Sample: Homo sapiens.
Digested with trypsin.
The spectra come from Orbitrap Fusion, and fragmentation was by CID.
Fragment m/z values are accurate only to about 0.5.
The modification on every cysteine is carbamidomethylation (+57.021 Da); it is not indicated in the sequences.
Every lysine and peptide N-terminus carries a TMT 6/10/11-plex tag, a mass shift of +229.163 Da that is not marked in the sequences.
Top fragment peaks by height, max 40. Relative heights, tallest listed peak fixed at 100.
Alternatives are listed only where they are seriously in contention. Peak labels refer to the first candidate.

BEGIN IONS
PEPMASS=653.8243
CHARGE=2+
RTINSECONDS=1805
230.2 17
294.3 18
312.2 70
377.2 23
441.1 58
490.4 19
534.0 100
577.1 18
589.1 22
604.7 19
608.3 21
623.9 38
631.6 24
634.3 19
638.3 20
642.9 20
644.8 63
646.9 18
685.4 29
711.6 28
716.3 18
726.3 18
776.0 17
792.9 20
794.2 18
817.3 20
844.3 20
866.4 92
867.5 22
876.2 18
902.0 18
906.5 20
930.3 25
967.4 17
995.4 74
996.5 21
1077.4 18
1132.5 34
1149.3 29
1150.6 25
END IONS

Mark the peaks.
312.2,y2
377.2,b1
441.1,y3
490.4,b2
644.8,p-H2O++
716.3,y5
817.3,y6
866.4,b5
867.5,b5 13C
930.3,y7
967.4,a6
995.4,b6
996.5,b6 13C
1132.5,b7

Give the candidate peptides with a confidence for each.
FLTCDEHR 0.99

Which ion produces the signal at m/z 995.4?
Ion b6 is the peak at m/z 995.4: the first 6 residues (FLTCDE), charge 1+.

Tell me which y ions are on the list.
y2, y3, y5, y6 and y7.